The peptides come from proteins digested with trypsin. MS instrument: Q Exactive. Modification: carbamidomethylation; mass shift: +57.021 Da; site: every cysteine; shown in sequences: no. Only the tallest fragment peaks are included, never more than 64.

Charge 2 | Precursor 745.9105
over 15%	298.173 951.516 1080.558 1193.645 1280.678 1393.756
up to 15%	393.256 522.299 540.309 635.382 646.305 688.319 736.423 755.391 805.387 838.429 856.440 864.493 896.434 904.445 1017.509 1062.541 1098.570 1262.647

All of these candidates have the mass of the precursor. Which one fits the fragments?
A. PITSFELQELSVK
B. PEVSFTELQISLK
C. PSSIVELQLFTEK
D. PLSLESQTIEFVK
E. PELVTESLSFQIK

It is D, PLSLESQTIEFVK. b and y ions matched in the spectrum: 2 for A, 1 for B, 1 for C, 15 for D and 3 for E.

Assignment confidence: 99%
Identified fragments: 298.173 -> b3, 393.256 -> y3, 522.299 -> y4, 540.309 -> b5, 635.382 -> y5, 736.423 -> y6, 755.391 -> b7, 838.429 -> b8-H2O, 856.440 -> b8, 864.493 -> y7, 951.516 -> y8, 1062.541 -> y9-H2O, 1080.558 -> y9, 1098.570 -> b10, 1193.645 -> y10, 1262.647 -> y11-H2O, 1280.678 -> y11, 1393.756 -> y12